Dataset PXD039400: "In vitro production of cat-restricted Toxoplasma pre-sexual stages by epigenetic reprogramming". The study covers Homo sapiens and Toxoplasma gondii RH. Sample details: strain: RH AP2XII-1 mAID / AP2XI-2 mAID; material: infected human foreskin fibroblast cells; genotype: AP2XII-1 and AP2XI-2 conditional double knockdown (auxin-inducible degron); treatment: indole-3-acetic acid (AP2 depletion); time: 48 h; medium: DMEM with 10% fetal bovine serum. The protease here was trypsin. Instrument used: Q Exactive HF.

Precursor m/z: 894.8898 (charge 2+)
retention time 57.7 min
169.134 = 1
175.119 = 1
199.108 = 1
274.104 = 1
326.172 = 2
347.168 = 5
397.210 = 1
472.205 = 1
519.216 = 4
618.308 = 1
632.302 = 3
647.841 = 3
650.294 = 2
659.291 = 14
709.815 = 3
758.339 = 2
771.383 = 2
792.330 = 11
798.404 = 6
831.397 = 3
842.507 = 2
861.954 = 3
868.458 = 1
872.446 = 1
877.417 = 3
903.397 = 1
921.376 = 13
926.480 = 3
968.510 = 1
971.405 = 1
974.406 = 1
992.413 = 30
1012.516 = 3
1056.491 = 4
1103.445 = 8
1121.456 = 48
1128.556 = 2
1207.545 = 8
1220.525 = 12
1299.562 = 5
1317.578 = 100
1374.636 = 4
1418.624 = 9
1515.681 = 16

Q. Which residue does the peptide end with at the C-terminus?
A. R, arginine.

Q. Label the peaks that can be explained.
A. y1 (175.119) | y3 (347.168) | y5 (519.216) | y6 (632.302) | y7 (792.330) | y8 (921.376) | y9 (992.413) | y10 (1121.456) | y11 (1220.525) | y12 (1317.578) | y12 2+ (659.291) | y13 (1418.624) | y13 2+ (709.815) | y14 (1515.681) | y14 2+ (758.339) | b3 (274.104) | b5 (472.205) | y9-H2O (974.406) | y10-H2O (1103.445) | y12-H2O (1299.562) | PT internal (199.108) | PVE internal (326.172) | PVEA internal (397.210)

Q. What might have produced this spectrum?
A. SGEPTPVEAEC(+57.02)LGDGDR
Confidence: secure, 99%
Lower-ranked matches: none

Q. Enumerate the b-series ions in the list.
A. b3 and b5.

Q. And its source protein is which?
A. Rhoptry neck protein 10 (RON10, A0A140CWX0, Toxoplasma gondii), residues 376 to 392.

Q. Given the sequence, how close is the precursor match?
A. With a calculated m/z of 894.8889, the error comes to +1.0 ppm.